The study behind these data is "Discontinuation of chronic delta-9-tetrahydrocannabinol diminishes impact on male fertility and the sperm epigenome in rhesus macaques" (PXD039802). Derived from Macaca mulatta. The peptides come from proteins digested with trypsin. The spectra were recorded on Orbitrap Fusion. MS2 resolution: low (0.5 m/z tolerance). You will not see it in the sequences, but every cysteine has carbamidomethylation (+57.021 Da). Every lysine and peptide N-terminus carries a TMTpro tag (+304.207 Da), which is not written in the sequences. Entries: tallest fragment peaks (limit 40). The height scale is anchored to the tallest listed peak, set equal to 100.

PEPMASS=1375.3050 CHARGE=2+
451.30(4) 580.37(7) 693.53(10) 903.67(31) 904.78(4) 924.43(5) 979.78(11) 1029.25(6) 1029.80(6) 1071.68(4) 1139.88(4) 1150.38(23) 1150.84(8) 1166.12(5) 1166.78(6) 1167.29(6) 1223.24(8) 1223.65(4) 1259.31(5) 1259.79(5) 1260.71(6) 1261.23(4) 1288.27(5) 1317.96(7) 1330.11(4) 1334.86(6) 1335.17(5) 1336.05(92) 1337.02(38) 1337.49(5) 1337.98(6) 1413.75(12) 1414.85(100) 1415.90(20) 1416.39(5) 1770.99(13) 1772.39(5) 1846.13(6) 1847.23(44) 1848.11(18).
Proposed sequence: LKECCDKPLLEK - confident, 99%
Modified residues: only the fixed ones; Formula: C97[13C]28H213N21[15N]8O33S2; Monoisotopic mass: 2748.6024 Da; Error: -2.5 ppm; Matched intensity: 78%; Observed mass: 2748.595 Da; Stretches of unproven order: K2-E3, C5-D6, P8-L9
Ions assigned:
y1	451.30
y2	580.37
y3	693.53
y5	903.67
y5+i	904.78
b3	979.78
b9²⁺	1029.25
b4	1139.88
b11²⁺	1150.38
y11²⁺	1166.78
y6-H2O	1317.96
y6	1336.05
y6+i	1337.02
b6	1414.85
b6+i	1415.90
y9	1770.99
b7	1847.23
b7+i	1848.11